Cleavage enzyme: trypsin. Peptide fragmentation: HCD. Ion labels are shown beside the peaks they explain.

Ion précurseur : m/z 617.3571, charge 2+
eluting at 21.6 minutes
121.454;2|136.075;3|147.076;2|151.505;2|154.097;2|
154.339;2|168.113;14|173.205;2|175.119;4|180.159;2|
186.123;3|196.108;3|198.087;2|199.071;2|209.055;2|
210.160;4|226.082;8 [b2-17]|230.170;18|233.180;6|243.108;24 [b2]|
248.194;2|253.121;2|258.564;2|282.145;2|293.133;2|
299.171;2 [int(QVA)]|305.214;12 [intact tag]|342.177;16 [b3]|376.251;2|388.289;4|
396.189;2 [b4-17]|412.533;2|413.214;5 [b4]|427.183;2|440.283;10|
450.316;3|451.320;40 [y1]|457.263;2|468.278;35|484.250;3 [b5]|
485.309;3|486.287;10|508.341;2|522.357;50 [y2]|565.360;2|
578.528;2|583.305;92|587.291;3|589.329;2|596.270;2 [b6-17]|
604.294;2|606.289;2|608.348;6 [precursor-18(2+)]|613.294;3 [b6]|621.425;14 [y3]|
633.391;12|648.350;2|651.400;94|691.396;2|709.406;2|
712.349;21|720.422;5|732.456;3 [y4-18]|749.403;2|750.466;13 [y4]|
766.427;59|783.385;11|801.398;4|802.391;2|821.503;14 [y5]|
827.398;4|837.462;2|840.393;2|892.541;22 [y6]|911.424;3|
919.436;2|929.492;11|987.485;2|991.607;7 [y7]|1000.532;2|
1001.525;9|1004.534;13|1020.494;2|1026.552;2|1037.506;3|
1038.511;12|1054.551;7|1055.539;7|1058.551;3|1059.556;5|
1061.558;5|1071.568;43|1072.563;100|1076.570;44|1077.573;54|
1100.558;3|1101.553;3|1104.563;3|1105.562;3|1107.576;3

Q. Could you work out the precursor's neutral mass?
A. It is 1232.700 Da, since (m/z − 1.00728) × 2 gives that value.

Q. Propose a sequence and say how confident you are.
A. NQVAAEVAK[TMTpro] - 0.99

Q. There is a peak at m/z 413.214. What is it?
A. The peak at m/z 413.214 comes from b4, that is, the first 4 residues (NQVA), charge 1+.

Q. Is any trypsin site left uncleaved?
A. There are none.